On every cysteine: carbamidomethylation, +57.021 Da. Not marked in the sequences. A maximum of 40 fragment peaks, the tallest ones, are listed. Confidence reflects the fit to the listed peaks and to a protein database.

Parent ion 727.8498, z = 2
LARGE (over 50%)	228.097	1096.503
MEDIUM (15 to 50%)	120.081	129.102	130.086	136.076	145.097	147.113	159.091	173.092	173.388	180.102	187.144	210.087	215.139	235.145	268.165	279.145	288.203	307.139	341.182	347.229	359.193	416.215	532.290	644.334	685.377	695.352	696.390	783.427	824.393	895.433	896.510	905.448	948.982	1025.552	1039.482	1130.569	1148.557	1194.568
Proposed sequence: (+43.01)-TTLGGSAEYPYPR [high]
Mods: carbamylation on the N-terminus | Formula: C64H95N17O22 | Calculated monoisotopic mass: 1453.6838 Da | Precursor mass error: +0.9 ppm | Bonds covered: 6 of 12 | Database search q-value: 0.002 | Precursor neutral mass: 1453.685 Da | Order not fixed by the main ion series: T1-L3, G5-S6, P10-R13
Identified fragments: 532.290 [y4] | 695.352 [y5] | 824.393 [y6] | 895.433 [y7] | 1039.482 [y9] | 1096.503 [y10] | 359.193 [b3] | 416.215 [b4] | 228.097 [b2-H2O] | 341.182 [b3-H2O] | 136.076 [immonium Y]

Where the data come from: Conditions of this sample: organism: human gut microbiota; material: fecal microbes (stool). Digested with trypsin. The instrument in this experiment was Orbitrap Fusion; ions were fragmented by HCD.